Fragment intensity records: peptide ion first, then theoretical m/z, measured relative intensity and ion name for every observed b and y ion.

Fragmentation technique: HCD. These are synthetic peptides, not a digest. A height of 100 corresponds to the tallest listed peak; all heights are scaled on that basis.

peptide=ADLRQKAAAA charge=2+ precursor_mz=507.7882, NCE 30
161.092	11	y2
187.071	4	b2
232.129	4	y3
300.155	1	b3
303.166	2	y4
356.709	2	b6^2+
392.227	20	b7^2+
414.756	100	y8^2+
427.746	33	b8^2+
456.257	4	b4
463.264	22	b9^2+
472.270	12	y9^2+
559.320	1	y6
584.315	3	b5
712.410	10	b6
783.447	11	b7
854.484	10	b8

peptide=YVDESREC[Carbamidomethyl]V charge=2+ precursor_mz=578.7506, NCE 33
263.139	9	b2
278.117	2	y2
378.166	3	b3
563.261	2	y4
650.293	16	y5
779.335	18	y6
894.362	100	y7
993.431	16	y8

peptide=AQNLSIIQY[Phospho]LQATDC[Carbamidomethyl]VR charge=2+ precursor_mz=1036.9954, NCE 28
175.119	12	y1
200.103	33	b2
314.146	53	b3
427.230	30	b4
434.218	24	y3
514.262	14	b5
549.245	20	y4
627.346	18	b6
650.293	38	y5
721.330	48	y6
740.430	6	b7
849.388	41	y7
962.472	35	y8
1111.518	4	b9
1205.502	39	y9
1333.561	22	y10
1446.645	100	y11
1559.729	23	y12
1646.761	37	y13

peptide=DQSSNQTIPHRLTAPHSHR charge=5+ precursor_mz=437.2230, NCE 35
175.119	40	y1
200.109	2	y3^2+
244.093	19	b2
268.638	8	y4^2+
312.178	6	y2
317.164	22	y5^2+
331.125	4	b3
352.683	2	y6^2+
399.210	34	y3
404.555	9	y10^3+
436.906	100	y11^3+
474.601	6	y12^3+
508.283	2	y13^3+
536.269	15	y4
537.799	7	y9^2+
550.969	2	y14^3+
595.299	2	b16^3+
606.329	19	y10^2+
633.322	12	y5
654.855	51	y11^2+
704.359	3	y6
711.397	3	y12^2+
761.921	2	y13^2+
805.406	2	y7
918.490	2	y8

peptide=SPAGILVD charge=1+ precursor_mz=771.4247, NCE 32
185.092	10	b2
233.113	5	y2
256.129	15	b3
313.151	93	b4
346.197	2	y3
426.235	100	b5
539.319	52	b6
638.387	13	b7
684.393	3	y7

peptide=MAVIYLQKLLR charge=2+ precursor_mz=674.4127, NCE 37
175.119	17	y1
203.085	100	b2
288.203	7	y2
302.153	58	b3
385.766	4	y6^2+
401.287	8	y3
415.237	4	b4
467.298	13	y7^2+
523.840	7	y8^2+
529.382	14	y4
573.374	3	y9^2+
578.301	2	b5
608.892	2	y10^2+
657.441	30	y5
770.525	47	y6
933.588	90	y7
1046.672	48	y8
1145.740	14	y9
1216.778	6	y10

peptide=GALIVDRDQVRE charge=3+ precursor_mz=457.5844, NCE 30
129.066	5	b2
148.060	3	y1
242.150	13	b3
355.234	1	b4
401.712	10	y6^2+
459.225	11	y7^2+
508.760	100	y8^2+
531.289	5	y4
565.302	95	y9^2+
621.844	41	y10^2+
646.315	1	y5